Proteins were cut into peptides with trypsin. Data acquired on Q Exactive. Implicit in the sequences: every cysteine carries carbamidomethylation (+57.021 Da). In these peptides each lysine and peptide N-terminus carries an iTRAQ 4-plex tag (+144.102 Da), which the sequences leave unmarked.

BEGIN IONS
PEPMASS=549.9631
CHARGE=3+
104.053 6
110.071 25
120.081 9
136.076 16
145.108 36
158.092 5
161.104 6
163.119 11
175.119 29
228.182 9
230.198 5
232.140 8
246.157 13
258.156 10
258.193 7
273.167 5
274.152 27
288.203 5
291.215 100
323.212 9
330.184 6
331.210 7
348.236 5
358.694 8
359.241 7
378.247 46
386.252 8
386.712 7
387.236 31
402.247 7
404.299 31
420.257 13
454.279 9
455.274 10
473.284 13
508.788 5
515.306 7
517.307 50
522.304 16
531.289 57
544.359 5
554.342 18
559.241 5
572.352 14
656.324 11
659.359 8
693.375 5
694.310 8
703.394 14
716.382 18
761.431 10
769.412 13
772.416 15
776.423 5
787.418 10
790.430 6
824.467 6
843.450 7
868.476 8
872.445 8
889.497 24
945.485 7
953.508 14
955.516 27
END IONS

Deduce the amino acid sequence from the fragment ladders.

The precursor is at m/z 549.9631, its charge is 3+, and its neutral mass is 1646.867 Da.

y series, C-terminal residue first, counted from water plus a proton (19.018):
y1 291.215: +272.197 = K(+144.10)
y2 378.247: +87.032 = S
y3 515.306: +137.059 = H
y5 659.359: +144.053 = a gap (could be G + S, in either order)
y6 716.382: +57.023 = G
y7 787.418: +71.036 = A
y9 945.485: +158.067 = a gap (could be A + S, or G + T, in either order)
Going from the last y ion to the whole peptide (MH+): 702.39 = a gap of unknown composition

b-ion ladder, read starting at the N-terminus, from a single proton (1.007):
b1 258.193: +257.186 = L/I with the terminal +144.10
b2 386.252: +128.059 = Q
b3 473.284: +87.032 = S
b4 572.352: +99.068 = V
b5 703.394: +131.042 = M
b6 790.430: +87.036 = S

Across the two ladders, b 790.430 to the complement of y 787.418: 71.03 = A

These singly charged ions give only part of the sequence: LQSVMSAAG{144.053}HSK. Any L could be I.

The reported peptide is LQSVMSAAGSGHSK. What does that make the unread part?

SG accounts for the 144.053 gap (calc. 144.053).
The peptide's calculated mass is 1646.865 Da.

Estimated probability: 0.99
Fragment matches: imm. M at 104.053 | imm. H at 110.071 | cleaved tag at 145.108 | a1 at 230.198 | y3²⁺ at 258.156 | b1 at 258.193 | y1 at 291.215 | y5²⁺ at 330.184 | y6²⁺ at 358.694 | y2 at 378.247 | b2 at 386.252 | b3-H2O at 455.274 | b3 at 473.284 | y3 at 515.306 | a4 at 544.359 | b4-H2O at 554.342 | b4 at 572.352 | y5 at 659.359 | b5 at 703.394 | y6 at 716.382 | y7-H2O at 769.412 | b6-H2O at 772.416 | y7 at 787.418 | b6 at 790.430 | b7-H2O at 843.450 | y9 at 945.485